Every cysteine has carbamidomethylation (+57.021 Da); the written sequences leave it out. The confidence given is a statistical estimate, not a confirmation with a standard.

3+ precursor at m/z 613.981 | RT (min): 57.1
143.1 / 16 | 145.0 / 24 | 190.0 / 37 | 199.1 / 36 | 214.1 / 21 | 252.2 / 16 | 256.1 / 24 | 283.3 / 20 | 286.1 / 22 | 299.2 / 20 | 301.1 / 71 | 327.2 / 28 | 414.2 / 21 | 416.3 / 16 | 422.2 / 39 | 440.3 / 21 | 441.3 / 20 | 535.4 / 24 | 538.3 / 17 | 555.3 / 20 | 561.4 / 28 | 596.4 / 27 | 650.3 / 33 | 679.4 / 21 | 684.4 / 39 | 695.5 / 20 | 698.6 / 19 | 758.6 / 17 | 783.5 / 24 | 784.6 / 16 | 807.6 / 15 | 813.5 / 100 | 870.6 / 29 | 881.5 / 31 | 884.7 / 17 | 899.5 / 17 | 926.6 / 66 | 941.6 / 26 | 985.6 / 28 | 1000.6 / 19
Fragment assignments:
214.1: b3
256.1: y2
299.2: a4
327.2: y3 or b4
414.2: b9^2+
422.2: y4-H2O or b5-H2O
440.3: y4 or b5
538.3: y5-NH3
555.3: y5
684.4: y6
783.5: y7
Best match: GVGIISEGNETVEDIAAR(+10) (confidence 90%)
PTMs: a heavy SILAC label on R18
Molecular formula: C70[13C]6H128N18[15N]4O30
Theoretical neutral mass: 1838.9249 Da
Matched intensity: 25%
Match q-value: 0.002
Precursor neutral mass: 1838.921 Da

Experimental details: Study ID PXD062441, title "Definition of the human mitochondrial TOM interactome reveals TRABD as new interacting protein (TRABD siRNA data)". The analysed material came from Homo sapiens. Sample details: strain: HEK293 Flp-In T-REx; material: whole cell lysate; medium: SILAC DMEM high glucose with 10% dialyzed FBS; time: 72 h after siRNA transfection; silac mix: TRABD siRNA versus non-targeting siRNA. Proteins were digested with trypsin. Data were collected with HCD fragmentation on Orbitrap Ascend. Expect fragment mass errors of up to 0.5 m/z.